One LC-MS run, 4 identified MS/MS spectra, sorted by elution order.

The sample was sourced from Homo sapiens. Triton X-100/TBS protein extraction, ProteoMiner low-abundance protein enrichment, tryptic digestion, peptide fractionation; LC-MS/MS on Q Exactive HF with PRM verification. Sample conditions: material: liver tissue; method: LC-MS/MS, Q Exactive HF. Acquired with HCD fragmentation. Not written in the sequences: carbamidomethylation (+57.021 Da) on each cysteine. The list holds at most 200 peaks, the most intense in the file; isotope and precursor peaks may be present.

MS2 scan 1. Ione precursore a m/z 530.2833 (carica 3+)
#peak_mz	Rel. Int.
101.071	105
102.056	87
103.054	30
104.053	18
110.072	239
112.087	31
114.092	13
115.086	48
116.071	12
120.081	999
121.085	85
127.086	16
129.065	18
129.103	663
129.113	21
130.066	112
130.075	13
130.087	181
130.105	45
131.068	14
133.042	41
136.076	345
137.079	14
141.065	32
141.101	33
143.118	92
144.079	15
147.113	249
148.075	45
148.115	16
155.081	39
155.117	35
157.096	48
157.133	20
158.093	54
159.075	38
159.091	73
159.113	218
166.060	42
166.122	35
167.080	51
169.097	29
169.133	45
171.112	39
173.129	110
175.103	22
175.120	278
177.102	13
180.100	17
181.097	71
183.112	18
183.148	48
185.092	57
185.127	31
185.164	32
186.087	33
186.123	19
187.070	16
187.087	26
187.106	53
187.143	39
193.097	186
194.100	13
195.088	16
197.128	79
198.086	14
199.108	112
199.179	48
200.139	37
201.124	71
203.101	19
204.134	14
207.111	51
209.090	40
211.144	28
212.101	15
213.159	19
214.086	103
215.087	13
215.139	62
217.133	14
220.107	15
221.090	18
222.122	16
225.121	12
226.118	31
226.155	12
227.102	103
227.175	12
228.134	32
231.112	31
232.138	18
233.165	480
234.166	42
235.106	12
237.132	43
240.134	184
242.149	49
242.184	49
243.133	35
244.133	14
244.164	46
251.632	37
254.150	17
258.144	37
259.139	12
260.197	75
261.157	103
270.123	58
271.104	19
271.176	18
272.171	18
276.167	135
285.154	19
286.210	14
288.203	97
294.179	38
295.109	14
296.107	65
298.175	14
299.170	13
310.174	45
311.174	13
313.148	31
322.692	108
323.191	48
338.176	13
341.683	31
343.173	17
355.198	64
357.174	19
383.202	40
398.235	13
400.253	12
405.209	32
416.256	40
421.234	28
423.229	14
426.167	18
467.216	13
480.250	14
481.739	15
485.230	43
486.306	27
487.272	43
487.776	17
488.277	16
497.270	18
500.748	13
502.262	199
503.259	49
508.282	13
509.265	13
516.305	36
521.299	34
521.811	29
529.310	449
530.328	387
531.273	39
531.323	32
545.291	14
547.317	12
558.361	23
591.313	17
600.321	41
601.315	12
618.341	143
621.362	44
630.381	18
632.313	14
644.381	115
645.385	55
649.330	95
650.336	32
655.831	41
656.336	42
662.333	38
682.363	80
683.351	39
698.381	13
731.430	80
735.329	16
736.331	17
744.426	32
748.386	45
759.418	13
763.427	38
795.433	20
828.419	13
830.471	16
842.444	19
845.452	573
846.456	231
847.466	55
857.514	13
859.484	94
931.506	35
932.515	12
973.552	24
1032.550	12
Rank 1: FIEPQ[+0.9840]KPVFPETR, secure
Chemical formula: C75H113N17O21 | Monoisotopic mass: 1587.8297 Da | Matched intensity: 32% | Order taken from the database: F1-I2, P4-Q5
Peaks accounted for:
  175.12 y1
  276.17 y2
  405.21 y3
  502.26 y4
  251.63 y4²⁺
  649.33 y5
  748.39 y6
  845.45 y7
  423.23 y7²⁺
  973.55 y8
  487.27 y8²⁺
  600.32 y10²⁺
  261.16 b2
  421.23 b7²⁺
  158.09 y1-NH3
  259.14 y2-NH3
  130.08 y2-NH3²⁺
  485.23 y4-NH3
  632.31 y5-NH3
  828.42 y7-NH3
  591.31 y10-H2O²⁺
  655.83 y11-H2O²⁺
  656.34 y11-NH3²⁺
  233.17 a2
  355.20 int PQ[+0.9840]K
  102.06 immonium E
  112.09 immonium R-NH3
  120.08 immonium F
  129.11 immonium R
  121.09 immonium F isotope
  234.17 a2 isotope
  487.78 y8²⁺ isotope
  488.28 y8²⁺ 2nd isotope
  650.34 y5 isotope
  846.46 y7 isotope
  847.47 y7 2nd isotope

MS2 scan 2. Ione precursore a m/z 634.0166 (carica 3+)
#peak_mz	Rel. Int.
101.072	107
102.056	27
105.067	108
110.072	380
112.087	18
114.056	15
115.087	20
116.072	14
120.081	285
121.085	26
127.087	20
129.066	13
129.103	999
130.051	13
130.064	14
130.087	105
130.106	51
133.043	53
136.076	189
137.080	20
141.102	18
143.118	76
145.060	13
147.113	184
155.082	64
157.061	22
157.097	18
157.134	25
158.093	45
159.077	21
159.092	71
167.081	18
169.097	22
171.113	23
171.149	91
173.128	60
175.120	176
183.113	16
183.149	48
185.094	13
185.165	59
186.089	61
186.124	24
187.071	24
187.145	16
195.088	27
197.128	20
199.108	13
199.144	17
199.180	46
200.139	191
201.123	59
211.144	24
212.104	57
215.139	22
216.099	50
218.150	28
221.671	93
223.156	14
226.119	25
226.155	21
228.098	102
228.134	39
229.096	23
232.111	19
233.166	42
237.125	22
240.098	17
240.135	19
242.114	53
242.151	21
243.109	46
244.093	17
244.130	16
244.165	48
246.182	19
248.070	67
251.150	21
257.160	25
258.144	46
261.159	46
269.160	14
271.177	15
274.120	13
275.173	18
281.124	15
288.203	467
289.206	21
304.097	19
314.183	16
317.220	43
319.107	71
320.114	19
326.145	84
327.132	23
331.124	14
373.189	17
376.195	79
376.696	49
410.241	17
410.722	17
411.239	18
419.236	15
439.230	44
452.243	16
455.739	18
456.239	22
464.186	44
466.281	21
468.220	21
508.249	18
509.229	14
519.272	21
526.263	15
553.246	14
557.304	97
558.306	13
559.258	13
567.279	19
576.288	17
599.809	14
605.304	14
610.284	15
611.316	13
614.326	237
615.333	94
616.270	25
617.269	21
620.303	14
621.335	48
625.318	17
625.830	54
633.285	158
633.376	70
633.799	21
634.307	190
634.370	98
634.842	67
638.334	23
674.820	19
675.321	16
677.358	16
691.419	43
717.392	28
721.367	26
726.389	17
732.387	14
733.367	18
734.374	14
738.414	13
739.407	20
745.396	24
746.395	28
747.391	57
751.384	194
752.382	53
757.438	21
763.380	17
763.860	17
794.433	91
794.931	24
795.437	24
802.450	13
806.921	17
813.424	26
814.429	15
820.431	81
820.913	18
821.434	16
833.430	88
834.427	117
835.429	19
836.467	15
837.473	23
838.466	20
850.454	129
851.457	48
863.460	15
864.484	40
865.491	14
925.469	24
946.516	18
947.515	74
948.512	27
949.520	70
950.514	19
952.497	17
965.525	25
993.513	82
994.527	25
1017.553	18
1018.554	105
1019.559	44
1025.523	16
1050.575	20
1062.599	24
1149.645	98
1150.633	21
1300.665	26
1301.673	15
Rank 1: [+42.0106]-AAKPNNLSLVVHGPGDLR, secure
Chemical formula: C83H138N26O25 | Monoisotopic mass: 1899.0326 Da | Matched intensity: 29% | Order taken from the database: N5-S8, P14-D16
Peaks accounted for:
  175.12 y1
  288.20 y2
  557.30 y5
  614.33 y6
  751.38 y7
  376.20 y7²⁺
  850.45 y8
  949.52 y9
  1062.60 y10
  794.43 y15²⁺
  114.06 b1
  185.09 b2
  157.10 b3²⁺
  410.24 b4
  806.92 b16²⁺
  863.46 b17²⁺
  158.09 y1-NH3
  271.18 y2-NH3
  733.37 y7-H2O
  833.43 y8-NH3
  167.08 b2-H2O
  820.43 b8-H2O
  410.72 b8-H2O²⁺
  212.10 int GPG
  326.15 int PNN
  327.13 int GPGD
  439.23 int PNNL
  526.26 int PNNLS
  110.07 immonium H
  112.09 immonium R-NH3
  289.21 y2 isotope
  376.70 y7²⁺ isotope
  558.31 y5 isotope
  615.33 y6 isotope
  734.37 y7-H2O isotope
  752.38 y7 isotope
  794.93 y15²⁺ isotope
  795.44 y15²⁺ 2nd isotope
  821.43 b8-H2O isotope
  851.46 y8 isotope

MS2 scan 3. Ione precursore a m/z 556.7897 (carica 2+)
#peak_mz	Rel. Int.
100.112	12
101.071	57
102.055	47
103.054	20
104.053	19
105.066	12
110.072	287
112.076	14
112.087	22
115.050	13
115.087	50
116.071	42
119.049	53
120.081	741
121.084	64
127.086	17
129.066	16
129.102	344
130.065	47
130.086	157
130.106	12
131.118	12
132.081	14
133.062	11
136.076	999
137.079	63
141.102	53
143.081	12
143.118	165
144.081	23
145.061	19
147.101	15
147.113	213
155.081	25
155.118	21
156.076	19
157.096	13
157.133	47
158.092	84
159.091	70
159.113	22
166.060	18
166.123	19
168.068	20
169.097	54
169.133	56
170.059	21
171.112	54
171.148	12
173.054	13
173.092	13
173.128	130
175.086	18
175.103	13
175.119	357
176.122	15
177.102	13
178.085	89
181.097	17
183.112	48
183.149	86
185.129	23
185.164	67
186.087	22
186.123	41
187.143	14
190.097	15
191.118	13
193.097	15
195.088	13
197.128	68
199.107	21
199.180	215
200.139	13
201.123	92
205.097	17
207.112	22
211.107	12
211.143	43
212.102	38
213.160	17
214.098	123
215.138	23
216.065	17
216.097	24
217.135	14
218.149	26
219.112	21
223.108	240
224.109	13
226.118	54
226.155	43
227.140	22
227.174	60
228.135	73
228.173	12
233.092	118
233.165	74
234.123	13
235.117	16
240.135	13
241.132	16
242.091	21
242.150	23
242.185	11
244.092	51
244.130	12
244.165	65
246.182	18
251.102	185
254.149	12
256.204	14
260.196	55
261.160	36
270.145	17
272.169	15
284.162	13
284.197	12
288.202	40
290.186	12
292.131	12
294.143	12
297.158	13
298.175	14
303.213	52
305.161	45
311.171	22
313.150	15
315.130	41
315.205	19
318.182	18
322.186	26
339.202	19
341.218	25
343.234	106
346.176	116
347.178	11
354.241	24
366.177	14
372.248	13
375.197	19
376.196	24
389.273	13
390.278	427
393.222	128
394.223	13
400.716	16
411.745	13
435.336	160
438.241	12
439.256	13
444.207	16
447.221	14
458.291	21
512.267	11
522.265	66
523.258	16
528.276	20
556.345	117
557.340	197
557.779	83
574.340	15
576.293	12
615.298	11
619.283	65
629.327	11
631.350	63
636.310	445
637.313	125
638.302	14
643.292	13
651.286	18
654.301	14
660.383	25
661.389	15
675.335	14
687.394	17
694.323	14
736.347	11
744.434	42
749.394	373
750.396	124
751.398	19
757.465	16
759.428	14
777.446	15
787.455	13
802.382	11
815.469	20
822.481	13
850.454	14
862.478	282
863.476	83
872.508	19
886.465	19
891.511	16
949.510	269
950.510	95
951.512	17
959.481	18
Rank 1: YSLINEAFR, secure
Chemical formula: C51H77N13O15 | Monoisotopic mass: 1111.5662 Da | Matched intensity: 52% | Order taken from the database: none
Peaks accounted for:
  175.12 y1
  322.19 y2
  393.22 y3
  522.27 y4
  636.31 y5
  749.39 y6
  375.20 y6²⁺
  862.48 y7
  949.51 y8
  251.10 b2
  158.09 y1-NH3
  305.16 y2-NH3
  376.20 y3-NH3
  619.28 y5-NH3
  233.09 b2-H2O
  346.18 b3-H2O
  223.11 a2
  173.13 int SL-CO
  183.11 int SL-H2O
  191.12 int AF-CO
  199.18 int LI-CO
  200.14 int IN-CO
  201.12 int SL
  216.10 int NE-CO
  219.11 int AF
  227.17 int LI
  228.14 int IN
  244.09 int NE
  315.13 int NEA
  341.22 int LIN
  102.06 immonium E
  112.09 immonium R-NH3
  120.08 immonium F
  136.08 immonium Y
  121.08 immonium F isotope
  137.08 immonium Y isotope
  176.12 y1 isotope
  224.11 a2 isotope
  347.18 b3-H2O isotope
  394.22 y3 isotope
  637.31 y5 isotope
  750.40 y6 isotope
  751.40 y6 2nd isotope
  863.48 y7 isotope
  950.51 y8 isotope
  951.51 y8 2nd isotope

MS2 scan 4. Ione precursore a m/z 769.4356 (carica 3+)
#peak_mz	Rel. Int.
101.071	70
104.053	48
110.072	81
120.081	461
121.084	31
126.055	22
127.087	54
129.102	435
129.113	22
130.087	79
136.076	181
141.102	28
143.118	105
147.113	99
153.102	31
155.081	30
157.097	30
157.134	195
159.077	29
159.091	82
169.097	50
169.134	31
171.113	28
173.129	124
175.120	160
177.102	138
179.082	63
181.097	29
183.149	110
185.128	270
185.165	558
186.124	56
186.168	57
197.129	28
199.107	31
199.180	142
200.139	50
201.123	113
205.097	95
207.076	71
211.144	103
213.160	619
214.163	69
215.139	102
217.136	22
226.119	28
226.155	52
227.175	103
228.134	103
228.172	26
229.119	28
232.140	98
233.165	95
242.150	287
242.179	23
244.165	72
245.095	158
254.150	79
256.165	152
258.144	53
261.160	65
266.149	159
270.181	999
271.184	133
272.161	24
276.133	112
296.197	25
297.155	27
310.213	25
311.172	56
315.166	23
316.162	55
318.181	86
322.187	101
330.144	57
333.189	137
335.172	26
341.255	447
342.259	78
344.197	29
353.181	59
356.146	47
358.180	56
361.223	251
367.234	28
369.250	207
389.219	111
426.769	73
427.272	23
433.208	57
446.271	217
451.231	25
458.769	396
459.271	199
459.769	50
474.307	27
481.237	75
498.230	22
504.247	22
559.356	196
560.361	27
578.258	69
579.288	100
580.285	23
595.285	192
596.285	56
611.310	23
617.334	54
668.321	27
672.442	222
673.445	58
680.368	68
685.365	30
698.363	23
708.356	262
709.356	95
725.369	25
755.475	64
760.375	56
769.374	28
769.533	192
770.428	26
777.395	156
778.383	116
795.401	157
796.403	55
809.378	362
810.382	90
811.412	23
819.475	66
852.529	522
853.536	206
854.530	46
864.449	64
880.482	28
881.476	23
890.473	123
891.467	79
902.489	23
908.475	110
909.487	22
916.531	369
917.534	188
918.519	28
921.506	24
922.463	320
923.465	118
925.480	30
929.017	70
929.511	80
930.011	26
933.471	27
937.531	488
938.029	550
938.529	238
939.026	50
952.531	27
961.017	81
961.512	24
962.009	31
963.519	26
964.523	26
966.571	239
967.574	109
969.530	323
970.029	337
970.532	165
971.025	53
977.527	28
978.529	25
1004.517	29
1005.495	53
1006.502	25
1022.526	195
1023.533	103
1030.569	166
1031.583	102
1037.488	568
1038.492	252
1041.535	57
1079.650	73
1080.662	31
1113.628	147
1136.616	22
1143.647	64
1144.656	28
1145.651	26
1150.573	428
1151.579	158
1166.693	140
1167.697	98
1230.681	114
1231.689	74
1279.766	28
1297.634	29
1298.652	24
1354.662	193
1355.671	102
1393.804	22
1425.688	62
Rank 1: IVGVPPASQNLSINPM[+15.9949]LLLTGR, secure
Chemical formula: C102H176N28O30S | Monoisotopic mass: 2305.2828 Da | Matched intensity: 49% | Order taken from the database: I1-V2, P5-N10
Peaks accounted for:
  175.12 y1
  232.14 y2
  333.19 y3
  446.27 y4
  559.36 y5
  672.44 y6
  819.48 y7
  916.53 y8
  458.77 y8²⁺
  1030.57 y9
  1143.65 y10
  1230.68 y11
  969.53 y18²⁺
  213.16 b2
  270.18 b3
  369.25 b4
  963.52 b10
  316.16 y3-NH3
  755.48 y7-CH4SO
  852.53 y8-CH4SO
  426.77 y8-CH4SO²⁺
  966.57 y9-CH4SO
  1079.65 y10-CH4SO
  1166.69 y11-CH4SO
  1279.77 y12-CH4SO
  937.53 y18-CH4SO²⁺
  961.02 y18-NH3²⁺
  185.17 a2
  341.26 a4
  254.15 int GVP
  256.17 int VGV
  266.15 int PPA
  272.16 int LTG
  297.16 int NLS-H2O
  315.17 int NLS
  330.14 int SQN
  353.18 int PPAS
  358.18 int PM[+15.9949]L
  481.24 int PPASQ
  498.23 int PASQN
  595.29 int PPASQN
  101.07 immonium Q
  104.05 immonium M
  129.11 immonium R
  186.17 a2 isotope
  214.16 b2 isotope
  271.18 b3 isotope
  342.26 a4 isotope
  427.27 y8-CH4SO²⁺ isotope
  459.27 y8²⁺ isotope
  459.77 y8²⁺ 2nd isotope
  560.36 y5 isotope
  596.29 int PPASQN isotope
  673.45 y6 isotope
  853.54 y8-CH4SO isotope
  917.53 y8 isotope
  938.03 y18-CH4SO²⁺ isotope
  938.53 y18-CH4SO²⁺ 2nd isotope
  939.03 y18-CH4SO²⁺ 3rd isotope
  961.51 y18-NH3²⁺ isotope
  962.01 y18-NH3²⁺ 2nd isotope
  964.52 b10 isotope
  967.57 y9-CH4SO isotope
  970.03 y18²⁺ isotope
  970.53 y18²⁺ 2nd isotope
  971.03 y18²⁺ 3rd isotope
  1080.66 y10-CH4SO isotope
  1144.66 y10 isotope
  1145.65 y10 2nd isotope
  1167.70 y11-CH4SO isotope
  1231.69 y11 isotope